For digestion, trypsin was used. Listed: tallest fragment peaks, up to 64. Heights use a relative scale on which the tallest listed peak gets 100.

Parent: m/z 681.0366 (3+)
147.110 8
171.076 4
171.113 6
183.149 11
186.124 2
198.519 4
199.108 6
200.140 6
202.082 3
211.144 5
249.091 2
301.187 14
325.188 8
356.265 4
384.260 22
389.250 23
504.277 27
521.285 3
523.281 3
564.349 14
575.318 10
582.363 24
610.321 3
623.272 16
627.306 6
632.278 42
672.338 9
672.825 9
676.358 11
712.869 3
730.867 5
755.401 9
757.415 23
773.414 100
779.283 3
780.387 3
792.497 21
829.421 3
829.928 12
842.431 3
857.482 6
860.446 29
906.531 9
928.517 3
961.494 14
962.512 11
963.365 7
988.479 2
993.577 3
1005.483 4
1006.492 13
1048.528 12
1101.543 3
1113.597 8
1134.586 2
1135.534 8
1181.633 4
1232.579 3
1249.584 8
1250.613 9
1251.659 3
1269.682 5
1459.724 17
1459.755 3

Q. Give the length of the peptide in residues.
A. Residues: 21.

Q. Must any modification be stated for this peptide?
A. Yes. Mods: deamidation on N17.

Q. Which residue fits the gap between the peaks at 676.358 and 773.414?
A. Measured gap 97.056 versus residue mass 97.053: a match to proline (P).

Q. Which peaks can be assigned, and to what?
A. {"y1": 147.110, "int. PT-CO": 171.113, "int. GK": 186.124, "int. PT": 199.108, "int. NS": 202.082, "b2-NH3": 211.144, "int. PIN": 325.188, "a4": 356.265, "b4": 384.260, "y4": 389.250, "y5": 504.277, "b6-H2O": 564.349, "y6": 575.318, "b6": 582.363, "int. PTPINS": 610.321, "y7": 676.358, "y8-H2O": 755.401, "y8": 773.414, "b8": 792.497, "y17++": 829.421, "y9-H2O": 842.431, "y9": 860.446, "b9": 906.531, "y10": 961.494, "b10": 993.577, "y11": 1048.528, "b12": 1181.633, "y13-NH3": 1232.579, "y13": 1249.584, "b13-NH3": 1251.659, "y15": 1459.724}

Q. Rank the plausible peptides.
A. KVGVPTPINSSTSPTAN(+0.98)GGKK (prob. 95%)

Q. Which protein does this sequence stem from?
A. Protein phosphatase PP2A regulatory subunit B (SMACR_04241, A0A8S8ZUE0), residues 403 to 423.

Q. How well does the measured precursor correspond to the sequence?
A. m/z (calc) = 681.0357; error = +1.4 ppm.